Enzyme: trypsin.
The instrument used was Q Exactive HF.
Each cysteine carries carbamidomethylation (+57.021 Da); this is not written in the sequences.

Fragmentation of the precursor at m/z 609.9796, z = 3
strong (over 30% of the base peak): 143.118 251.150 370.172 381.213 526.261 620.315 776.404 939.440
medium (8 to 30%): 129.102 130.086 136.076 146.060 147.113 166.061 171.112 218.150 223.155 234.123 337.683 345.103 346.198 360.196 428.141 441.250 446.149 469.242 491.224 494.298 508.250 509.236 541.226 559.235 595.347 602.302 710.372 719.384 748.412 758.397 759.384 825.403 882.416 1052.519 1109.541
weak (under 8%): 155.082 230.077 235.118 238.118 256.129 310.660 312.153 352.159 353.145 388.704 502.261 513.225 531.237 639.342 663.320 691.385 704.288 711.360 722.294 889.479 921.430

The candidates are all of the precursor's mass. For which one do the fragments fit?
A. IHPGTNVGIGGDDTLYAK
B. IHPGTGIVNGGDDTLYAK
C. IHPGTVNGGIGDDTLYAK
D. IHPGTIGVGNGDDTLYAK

Candidate A: IHPGTNVGIGGDDTLYAK. Count of matched b and y ions: 20 for A, 12 for B, 16 for C and 10 for D.

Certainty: high, 99%
Peak labels:
| m/z | ion |
|---|---|
| 147.113 | y1 |
| 218.150 | y2 |
| 381.213 | y3 |
| 494.298 | y4 |
| 595.347 | y5 |
| 710.372 | y6 |
| 825.403 | y7 |
| 882.416 | y8 |
| 939.440 | y9 |
| 1052.519 | y10 |
| 1109.541 | y11 |
| 251.150 | b2 |
| 620.315 | b6 |
| 310.660 | b6 2+ |
| 719.384 | b7 |
| 360.196 | b7 2+ |
| 776.404 | b8 |
| 388.704 | b8 2+ |
| 889.479 | b9 |
| 502.261 | b11 2+ |
| 129.102 | y1-H2O |
| 130.086 | y1-NH3 |
| 921.430 | y9-H2O |
| 602.302 | b6-H2O |
| 758.397 | b8-H2O |
| 759.384 | b8-NH3 |
| 223.155 | a2 |
| 691.385 | a7 |
| 748.412 | a8 |
| 143.118 | int GI-CO |
| 155.082 | int PG |
| 171.112 | int GI |
| 230.077 | int GGD |
| 235.118 | int HP |
| 238.118 | int PGT-H2O |
| 256.129 | int PGT |
| 345.103 | int GGDD |
| 370.172 | int PGTN |
| 469.242 | int PGTNV |
| 526.261 | int PGTNVG |
| 136.076 | imm Y |